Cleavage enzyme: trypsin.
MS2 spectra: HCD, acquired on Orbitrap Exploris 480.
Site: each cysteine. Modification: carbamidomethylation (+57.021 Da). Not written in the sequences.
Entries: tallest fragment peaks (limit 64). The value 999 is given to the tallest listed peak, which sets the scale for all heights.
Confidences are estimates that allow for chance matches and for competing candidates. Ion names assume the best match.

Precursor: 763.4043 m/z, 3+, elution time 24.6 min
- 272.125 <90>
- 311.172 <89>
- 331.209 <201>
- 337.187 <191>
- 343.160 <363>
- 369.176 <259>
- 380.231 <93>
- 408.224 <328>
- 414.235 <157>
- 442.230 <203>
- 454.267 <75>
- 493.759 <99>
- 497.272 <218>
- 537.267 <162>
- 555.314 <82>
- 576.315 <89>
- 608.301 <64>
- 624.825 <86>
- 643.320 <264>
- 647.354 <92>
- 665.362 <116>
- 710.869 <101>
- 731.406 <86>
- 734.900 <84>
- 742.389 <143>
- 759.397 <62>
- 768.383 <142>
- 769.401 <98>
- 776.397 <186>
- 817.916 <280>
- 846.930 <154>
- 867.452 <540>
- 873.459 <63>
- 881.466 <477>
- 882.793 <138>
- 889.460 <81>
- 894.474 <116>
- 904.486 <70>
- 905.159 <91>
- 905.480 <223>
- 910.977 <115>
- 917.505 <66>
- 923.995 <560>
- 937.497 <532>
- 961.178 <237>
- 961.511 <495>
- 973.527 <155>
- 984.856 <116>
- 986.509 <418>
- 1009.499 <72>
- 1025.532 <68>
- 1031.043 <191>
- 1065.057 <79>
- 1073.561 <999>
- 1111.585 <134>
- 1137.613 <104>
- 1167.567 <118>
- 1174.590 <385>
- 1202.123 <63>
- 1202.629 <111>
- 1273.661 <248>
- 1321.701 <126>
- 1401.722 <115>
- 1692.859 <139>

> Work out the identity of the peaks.
331.209	y3
917.505	y9
1111.585	y11
624.825	y12²⁺
710.869	y14²⁺
768.383	y15²⁺
817.916	y16²⁺
867.452	y17²⁺
923.995	y18²⁺
973.527	y19²⁺
1031.043	y20²⁺
343.160	b4
442.230	b5
555.314	b6
414.235	a5
272.125	internal-GVD

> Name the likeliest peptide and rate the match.
AGVDVIVVDTAHGHSTAVLDGVR
P(correct): 0.99